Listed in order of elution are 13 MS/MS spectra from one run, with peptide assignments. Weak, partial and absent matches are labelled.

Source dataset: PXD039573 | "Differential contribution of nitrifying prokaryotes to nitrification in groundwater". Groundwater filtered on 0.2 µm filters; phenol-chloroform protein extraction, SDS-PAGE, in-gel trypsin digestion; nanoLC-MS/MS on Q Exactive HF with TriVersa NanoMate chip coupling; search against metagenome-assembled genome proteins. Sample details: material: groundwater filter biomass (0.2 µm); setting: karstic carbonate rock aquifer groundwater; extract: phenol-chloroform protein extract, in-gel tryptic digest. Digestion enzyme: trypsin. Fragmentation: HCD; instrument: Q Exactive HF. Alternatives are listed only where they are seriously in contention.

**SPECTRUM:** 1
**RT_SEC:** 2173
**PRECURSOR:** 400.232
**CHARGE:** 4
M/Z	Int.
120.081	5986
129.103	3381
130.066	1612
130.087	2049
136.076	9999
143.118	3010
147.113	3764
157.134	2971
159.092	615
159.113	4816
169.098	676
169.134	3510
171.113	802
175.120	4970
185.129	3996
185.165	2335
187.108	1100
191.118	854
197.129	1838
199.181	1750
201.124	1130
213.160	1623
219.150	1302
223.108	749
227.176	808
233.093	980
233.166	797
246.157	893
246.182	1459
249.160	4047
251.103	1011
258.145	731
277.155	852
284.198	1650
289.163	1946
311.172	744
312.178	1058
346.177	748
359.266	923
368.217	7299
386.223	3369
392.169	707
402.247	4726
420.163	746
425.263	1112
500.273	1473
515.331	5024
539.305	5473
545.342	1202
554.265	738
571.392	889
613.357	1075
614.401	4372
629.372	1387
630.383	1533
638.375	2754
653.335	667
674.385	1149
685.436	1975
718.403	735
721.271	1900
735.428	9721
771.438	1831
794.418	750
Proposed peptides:
1. KEELIVNPEEIKR isolated at M+1 - very likely
Molecular formula: C70H121N19O23
Precursor neutral mass: 1596.899 Da (M+1 peak)
Order taken from the database: K1-E2, E3-L4, V6-N7, E10-K12
Annotated peaks:
- y1, 175.120
- b2, 258.145
- y6^2+, 386.223
- b4, 500.273
- y4, 545.342
- b5, 613.357
- y5, 674.385
- y6, 771.438

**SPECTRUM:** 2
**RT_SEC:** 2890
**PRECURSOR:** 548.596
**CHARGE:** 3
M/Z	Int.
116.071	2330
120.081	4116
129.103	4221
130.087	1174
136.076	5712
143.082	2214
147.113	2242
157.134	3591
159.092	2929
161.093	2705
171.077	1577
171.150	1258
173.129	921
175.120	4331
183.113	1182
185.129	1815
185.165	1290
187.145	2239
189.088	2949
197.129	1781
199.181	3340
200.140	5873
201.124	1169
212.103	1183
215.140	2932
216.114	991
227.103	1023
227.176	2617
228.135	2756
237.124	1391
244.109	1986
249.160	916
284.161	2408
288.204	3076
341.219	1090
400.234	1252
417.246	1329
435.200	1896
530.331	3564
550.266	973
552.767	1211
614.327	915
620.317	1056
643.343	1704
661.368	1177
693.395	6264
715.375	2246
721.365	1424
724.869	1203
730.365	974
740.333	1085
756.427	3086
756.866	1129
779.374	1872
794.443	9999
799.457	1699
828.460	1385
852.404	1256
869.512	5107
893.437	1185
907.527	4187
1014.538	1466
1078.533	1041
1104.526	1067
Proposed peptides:
1. MPEAHWLTQVM(ox)ER - toss-up
Precursor neutral mass: 1642.766 Da
Annotated peaks:
- immonium W, 159.092
- y1, 175.120
- y4, 550.266
- y5-64, 614.327
- y6-64, 715.375
- y12-64^2+, 724.869
- y12^2+, 756.866
- y6, 779.374
- y7-64, 828.460
- y8-64, 1014.538
- y8, 1078.533

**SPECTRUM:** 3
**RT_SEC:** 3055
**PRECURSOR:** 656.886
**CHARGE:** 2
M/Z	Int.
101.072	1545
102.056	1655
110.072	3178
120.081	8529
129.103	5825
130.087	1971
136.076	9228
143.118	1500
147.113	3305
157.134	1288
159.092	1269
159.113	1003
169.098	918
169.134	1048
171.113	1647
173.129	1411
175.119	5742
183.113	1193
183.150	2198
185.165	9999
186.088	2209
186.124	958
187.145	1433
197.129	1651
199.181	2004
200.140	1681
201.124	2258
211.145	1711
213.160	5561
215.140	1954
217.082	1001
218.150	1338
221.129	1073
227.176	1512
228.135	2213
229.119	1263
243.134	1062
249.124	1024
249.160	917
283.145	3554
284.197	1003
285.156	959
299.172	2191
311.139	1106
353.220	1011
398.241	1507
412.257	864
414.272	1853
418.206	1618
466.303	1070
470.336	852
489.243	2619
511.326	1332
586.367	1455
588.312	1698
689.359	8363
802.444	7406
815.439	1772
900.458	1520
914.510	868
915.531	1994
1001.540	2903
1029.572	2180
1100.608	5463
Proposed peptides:
1. LVANLITVAGADR - likely
Precursor neutral mass: 1311.757 Da
Annotated peaks:
- y1, 175.119
- a2, 185.165
- b2, 213.160
- VAG internal, 228.135
- b3, 284.197
- VAN internal, 285.156
- ANL internal, 299.172
- b4, 398.241
- ANLI internal, 412.257
- y4, 418.206
- y5, 489.243
- b5, 511.326
- y6, 588.312
- y7, 689.359
- y8, 802.444
- y9, 915.531
- y10, 1029.572
- y11, 1100.608

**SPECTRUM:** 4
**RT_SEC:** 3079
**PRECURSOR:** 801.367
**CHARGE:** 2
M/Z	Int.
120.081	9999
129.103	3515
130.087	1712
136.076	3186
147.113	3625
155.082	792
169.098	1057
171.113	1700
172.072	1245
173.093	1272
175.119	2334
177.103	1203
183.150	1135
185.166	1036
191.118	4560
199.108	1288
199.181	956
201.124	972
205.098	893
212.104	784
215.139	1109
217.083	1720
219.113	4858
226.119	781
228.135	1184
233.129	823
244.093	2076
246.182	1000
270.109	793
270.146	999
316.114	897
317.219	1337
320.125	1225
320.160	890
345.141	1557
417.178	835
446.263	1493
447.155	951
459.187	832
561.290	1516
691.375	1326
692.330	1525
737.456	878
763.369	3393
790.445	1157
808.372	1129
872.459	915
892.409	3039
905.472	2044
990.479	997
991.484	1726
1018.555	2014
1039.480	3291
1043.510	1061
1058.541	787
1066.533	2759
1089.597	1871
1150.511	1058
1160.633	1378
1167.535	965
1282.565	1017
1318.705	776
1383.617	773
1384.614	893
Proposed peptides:
1. FATDQFEAMDEAVK - likely
Precursor neutral mass: 1600.719 Da
Annotated peaks:
- immonium F, 120.081
- y1-18, 129.103
- y1-17, 130.087
- y1, 147.113
- AT-18 internal, 155.082
- AV internal, 171.113
- AT internal, 173.093
- a2, 191.118
- TD internal, 217.083
- b2, 219.113
- DQ internal, 244.093
- y2, 246.182
- DEA internal, 316.114
- y3, 317.219
- b3, 320.160
- TDQ internal, 345.141
- b4-18, 417.178
- y4, 446.263
- EAMD internal, 447.155
- y5, 561.290
- y6, 692.330
- y7, 763.369
- y8, 892.409
- y9, 1039.480
- y10-17, 1150.511
- y10, 1167.535
- y11, 1282.565
- y12, 1383.617
- y12 isotope, 1384.614

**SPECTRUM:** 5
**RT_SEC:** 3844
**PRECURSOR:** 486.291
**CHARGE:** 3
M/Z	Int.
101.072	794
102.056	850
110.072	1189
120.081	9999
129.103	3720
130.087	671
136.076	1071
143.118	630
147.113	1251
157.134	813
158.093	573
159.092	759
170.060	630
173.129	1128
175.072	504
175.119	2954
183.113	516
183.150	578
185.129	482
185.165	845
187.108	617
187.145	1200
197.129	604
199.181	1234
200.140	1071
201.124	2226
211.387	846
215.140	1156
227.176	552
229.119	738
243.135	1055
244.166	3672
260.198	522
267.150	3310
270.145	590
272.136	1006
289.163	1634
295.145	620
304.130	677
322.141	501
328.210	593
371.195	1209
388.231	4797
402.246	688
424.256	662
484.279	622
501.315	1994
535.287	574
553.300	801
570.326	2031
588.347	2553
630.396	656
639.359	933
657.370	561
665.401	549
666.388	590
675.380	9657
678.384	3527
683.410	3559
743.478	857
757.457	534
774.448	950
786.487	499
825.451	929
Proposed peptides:
1. AKLEQLVSSIVNR - likely
Precursor neutral mass: 1455.851 Da
Annotated peaks:
- immonium Q, 101.072
- immonium E, 102.056
- y1-17, 158.093
- y1, 175.119
- b2-17, 183.113
- b2, 200.140
- y2-17, 272.136
- y2, 289.163
- LEQ internal, 371.195
- y3, 388.231
- b4-18, 424.256
- LEQL internal, 484.279
- y4, 501.315
- b5-17, 553.300
- b5, 570.326
- y5, 588.347
- y6-18, 657.370
- b6-18, 665.401
- b6-17, 666.388
- y6, 675.380
- b6, 683.410
- y7, 774.448

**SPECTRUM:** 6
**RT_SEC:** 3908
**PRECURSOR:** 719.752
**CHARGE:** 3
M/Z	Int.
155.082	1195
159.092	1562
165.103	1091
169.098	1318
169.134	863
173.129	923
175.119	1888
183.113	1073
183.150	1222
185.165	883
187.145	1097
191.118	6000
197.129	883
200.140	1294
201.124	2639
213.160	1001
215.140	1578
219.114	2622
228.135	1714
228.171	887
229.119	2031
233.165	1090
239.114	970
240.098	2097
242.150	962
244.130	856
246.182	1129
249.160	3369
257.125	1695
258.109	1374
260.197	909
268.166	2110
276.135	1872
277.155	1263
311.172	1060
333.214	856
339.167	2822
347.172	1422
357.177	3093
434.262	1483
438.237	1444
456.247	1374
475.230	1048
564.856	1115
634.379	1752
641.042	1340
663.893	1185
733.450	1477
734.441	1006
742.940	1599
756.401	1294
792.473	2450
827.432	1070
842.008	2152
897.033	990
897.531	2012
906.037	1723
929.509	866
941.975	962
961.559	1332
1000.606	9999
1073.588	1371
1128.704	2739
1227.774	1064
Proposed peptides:
1. VFENVVNQVKPAVVSITSVK - very likely
Molecular formula: C98H165N25O29
Precursor neutral mass: 2156.234 Da
Order taken from the database: V1-Q8, P11-V13, S15-I16, V19-K20
Annotated peaks:
- y2-18, 228.171
- y2, 246.182
- PAV internal, 268.166
- y3, 333.214
- y4, 434.262
- y11^2+, 564.856
- y6, 634.379
- y7, 733.450
- y10, 1000.606
- y11, 1128.704
- y12, 1227.774

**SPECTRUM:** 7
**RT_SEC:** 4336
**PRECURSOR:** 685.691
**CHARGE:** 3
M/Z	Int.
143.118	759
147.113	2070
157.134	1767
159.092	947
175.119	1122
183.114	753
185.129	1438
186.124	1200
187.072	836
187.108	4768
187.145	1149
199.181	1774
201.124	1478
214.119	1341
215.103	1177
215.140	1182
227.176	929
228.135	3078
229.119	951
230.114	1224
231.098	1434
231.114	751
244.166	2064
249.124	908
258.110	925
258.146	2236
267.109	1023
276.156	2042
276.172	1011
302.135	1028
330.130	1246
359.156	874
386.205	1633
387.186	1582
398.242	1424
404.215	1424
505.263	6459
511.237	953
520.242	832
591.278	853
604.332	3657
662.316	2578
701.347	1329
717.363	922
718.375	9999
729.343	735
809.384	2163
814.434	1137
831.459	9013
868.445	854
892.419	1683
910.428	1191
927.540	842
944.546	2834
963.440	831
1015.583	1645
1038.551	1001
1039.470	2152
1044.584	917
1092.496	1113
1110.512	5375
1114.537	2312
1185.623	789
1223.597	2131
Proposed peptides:
1. FKGEEAFTEAILNVTQEK isolated at M+1 - near certain
Molecular formula: C92H144N22O31
Precursor neutral mass: 2054.051 Da (M+1 peak)
Order taken from the database: F1-K2, G3-E5
Annotated peaks:
- y1, 147.113
- AI-28 internal, 157.134
- VT-18 internal, 183.114
- AI internal, 185.129
- KG internal, 186.124
- GE internal, 187.072
- IL-28 internal, 199.181
- VT internal, 201.124
- NV internal, 214.119
- IL internal, 227.176
- LN internal, 228.135
- TQ internal, 230.114
- TE internal, 231.098
- FT-18 internal, 231.114
- FT internal, 249.124
- QE internal, 258.110
- y2-18, 258.146
- y2, 276.156
- b2, 276.172
- TEA internal, 302.135
- EEA internal, 330.130
- TQE internal, 359.156
- y3-18, 386.205
- y3-17, 387.186
- y3, 404.215
- y4, 505.263
- b9-18^2+, 511.237
- b9^2+, 520.242
- b5, 591.278
- y5, 604.332
- b6, 662.316
- y6-17, 701.347
- y6, 718.375
- b7, 809.384
- y7-17, 814.434
- y7, 831.459
- b8-18, 892.419
- b8, 910.428
- y8, 944.546
- y9, 1015.583
- b9, 1039.470
- b10-18, 1092.496
- b10, 1110.512
- b11, 1223.597

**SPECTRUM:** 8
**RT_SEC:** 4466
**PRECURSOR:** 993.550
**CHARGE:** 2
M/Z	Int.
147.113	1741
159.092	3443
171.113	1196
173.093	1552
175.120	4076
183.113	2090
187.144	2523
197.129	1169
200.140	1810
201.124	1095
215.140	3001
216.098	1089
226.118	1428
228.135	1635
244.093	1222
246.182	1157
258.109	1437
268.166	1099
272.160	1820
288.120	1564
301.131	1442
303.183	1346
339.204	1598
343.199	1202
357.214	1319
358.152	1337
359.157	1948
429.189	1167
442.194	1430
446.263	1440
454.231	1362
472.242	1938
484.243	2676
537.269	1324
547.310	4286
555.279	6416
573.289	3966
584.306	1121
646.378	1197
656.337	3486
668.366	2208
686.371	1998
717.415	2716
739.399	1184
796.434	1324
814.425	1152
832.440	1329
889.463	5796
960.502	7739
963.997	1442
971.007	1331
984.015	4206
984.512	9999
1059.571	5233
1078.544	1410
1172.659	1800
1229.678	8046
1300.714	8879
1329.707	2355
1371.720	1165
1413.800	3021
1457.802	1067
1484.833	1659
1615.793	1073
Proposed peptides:
1. ESAITALQAAGLSVKAIEDV - very likely
Molecular formula: C86H148N22O31
Precursor neutral mass: 1985.085 Da
Order taken from the database: E1-A3, I4-T5, A9-V20
Annotated peaks:
- SAI internal, 272.160
- b3, 288.120
- AITA internal, 357.214
- b5-18, 484.243
- b6-18, 555.279
- b6, 573.289
- b7-18, 668.366
- b7, 686.371
- b8, 814.425
- y12, 1172.659
- y13, 1300.714
- y14, 1413.800
- y15, 1484.833

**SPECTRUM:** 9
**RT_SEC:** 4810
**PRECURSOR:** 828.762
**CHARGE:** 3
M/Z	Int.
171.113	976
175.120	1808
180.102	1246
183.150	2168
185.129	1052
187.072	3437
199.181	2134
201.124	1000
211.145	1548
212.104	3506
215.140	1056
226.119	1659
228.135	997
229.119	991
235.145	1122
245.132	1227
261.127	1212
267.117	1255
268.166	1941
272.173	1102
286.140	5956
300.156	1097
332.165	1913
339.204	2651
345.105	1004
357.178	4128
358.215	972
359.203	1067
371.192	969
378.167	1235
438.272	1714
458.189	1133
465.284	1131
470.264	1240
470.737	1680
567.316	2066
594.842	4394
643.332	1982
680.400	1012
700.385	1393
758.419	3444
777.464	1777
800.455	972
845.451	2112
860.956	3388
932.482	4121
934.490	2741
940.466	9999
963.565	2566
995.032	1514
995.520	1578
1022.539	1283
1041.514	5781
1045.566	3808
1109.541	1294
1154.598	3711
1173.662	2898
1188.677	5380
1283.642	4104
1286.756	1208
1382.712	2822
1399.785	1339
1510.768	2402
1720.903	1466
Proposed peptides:
1. DAVALMFPLGAVEITPSEHFSPR - very likely
Molecular formula: C113H174N28O33S
Precursor neutral mass: 2483.264 Da
Order taken from the database: D1-A2, M6-E18, H19-F20
Annotated peaks:
- y1, 175.120
- b2, 187.072
- y2, 272.173
- b3, 286.140
- b4, 357.178
- y3, 359.203
- b5, 470.264
- y5, 643.332

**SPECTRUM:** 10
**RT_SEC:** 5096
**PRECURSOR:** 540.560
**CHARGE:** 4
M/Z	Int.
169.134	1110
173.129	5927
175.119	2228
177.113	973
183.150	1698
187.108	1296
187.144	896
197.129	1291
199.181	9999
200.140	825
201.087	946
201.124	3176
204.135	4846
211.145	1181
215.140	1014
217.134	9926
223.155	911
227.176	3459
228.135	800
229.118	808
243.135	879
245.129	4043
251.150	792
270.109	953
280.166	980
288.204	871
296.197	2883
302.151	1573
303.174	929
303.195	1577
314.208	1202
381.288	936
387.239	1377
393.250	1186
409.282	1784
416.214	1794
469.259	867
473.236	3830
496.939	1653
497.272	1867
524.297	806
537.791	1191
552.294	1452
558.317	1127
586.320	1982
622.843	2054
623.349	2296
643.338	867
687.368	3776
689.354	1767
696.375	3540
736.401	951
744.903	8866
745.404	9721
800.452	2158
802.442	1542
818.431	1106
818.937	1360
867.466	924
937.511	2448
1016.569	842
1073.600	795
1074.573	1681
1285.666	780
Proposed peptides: no peptide assigned
Precursor neutral mass: 2158.211 Da

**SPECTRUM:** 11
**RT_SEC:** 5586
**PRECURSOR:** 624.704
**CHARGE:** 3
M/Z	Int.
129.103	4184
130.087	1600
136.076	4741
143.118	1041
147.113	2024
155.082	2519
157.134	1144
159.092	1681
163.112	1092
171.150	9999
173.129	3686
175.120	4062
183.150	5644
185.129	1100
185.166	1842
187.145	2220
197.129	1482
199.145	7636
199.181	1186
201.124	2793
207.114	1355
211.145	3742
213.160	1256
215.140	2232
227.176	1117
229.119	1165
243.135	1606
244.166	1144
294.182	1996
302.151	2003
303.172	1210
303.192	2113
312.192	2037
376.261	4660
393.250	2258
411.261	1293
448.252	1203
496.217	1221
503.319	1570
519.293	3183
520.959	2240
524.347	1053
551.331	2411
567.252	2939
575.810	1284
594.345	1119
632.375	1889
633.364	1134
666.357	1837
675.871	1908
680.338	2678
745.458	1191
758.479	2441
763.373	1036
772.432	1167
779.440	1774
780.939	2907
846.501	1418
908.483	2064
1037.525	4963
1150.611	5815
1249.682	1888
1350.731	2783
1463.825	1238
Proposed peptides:
1. SIQLELPPFTLIAATTR isolated at M+1 - very likely
Molecular formula: C86H143N21O25
Precursor neutral mass: 1871.090 Da (M+1 peak)
Order taken from the database: S1-I2, Q3-L6, P7-F9, A14-T16
Annotated peaks:
- a2, 173.129
- y1, 175.120
- b2, 201.124
- y4, 448.252
- y5, 519.293
- y11^2+, 594.345
- y6, 632.375
- y7, 745.458
- y8, 846.501

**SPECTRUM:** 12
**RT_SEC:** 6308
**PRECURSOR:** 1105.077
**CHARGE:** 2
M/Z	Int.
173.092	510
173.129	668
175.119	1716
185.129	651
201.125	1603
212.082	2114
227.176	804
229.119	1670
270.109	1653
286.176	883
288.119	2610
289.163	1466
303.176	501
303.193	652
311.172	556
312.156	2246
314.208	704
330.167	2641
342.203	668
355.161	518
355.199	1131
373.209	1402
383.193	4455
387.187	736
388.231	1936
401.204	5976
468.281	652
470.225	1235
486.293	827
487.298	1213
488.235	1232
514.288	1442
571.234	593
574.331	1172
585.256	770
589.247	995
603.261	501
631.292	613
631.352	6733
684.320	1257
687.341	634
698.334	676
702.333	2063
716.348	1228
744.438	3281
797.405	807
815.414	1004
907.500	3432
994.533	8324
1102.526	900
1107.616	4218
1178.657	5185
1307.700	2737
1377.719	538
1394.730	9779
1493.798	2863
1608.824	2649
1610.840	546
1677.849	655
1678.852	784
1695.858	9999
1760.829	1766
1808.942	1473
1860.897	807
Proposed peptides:
1. IDNAIADVSEALSYIGSVVNR isolated at M+3 - toss-up
2. IDN(deam)AIADVSEALSYIGSVVNR isolated at M+2 - toss-up
A deamidated peptide is hard to tell from a heavier isotope of the unmodified one.
Precursor neutral mass: 2208.139 Da (M+3 peak)
Annotated peaks (best match):
- y1, 175.119
- AI internal, 185.129
- a2, 201.125
- b2, 229.119
- SEA-18 internal, 270.109
- SVV internal, 286.176
- SEA internal, 288.119
- y2, 289.163
- VSEA internal, 387.187
- y3, 388.231
- SEAL internal, 401.204
- y4, 487.298
- y5, 574.331
- y6, 631.352
- y7, 744.438
- y8, 907.500
- y9, 994.533
- y10, 1107.616
- y11, 1178.657
- y12, 1307.700
- y13, 1394.730
- y14, 1493.798
- y15, 1608.824

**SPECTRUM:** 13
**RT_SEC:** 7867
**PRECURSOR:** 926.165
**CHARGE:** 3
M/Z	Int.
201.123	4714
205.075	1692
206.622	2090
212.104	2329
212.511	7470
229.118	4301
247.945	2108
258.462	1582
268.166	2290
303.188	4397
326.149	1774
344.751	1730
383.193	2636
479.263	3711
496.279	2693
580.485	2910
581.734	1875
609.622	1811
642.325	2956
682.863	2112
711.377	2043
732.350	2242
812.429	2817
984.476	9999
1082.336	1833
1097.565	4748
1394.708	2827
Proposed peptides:
1. DIFPLGDILADALGPGLLGDAVYNAFK isolated at M+1 - very likely
Molecular formula: C130H199N29O38
Precursor neutral mass: 2775.473 Da (M+1 peak)
Order taken from the database: D1-I2, F3-L13, P15-L17, G19-D20, A21-V22, N24-K27
Annotated peaks:
- a2, 201.123
- GPG internal, 212.104
- b2, 229.118
- PLG internal, 268.166
- PLGD internal, 383.193
- y4, 479.263
- PLGDI internal, 496.279
- y5, 642.325
- y13^2+, 682.863
- y14^2+, 711.377
- y7, 812.429
- y9, 984.476
- y10, 1097.565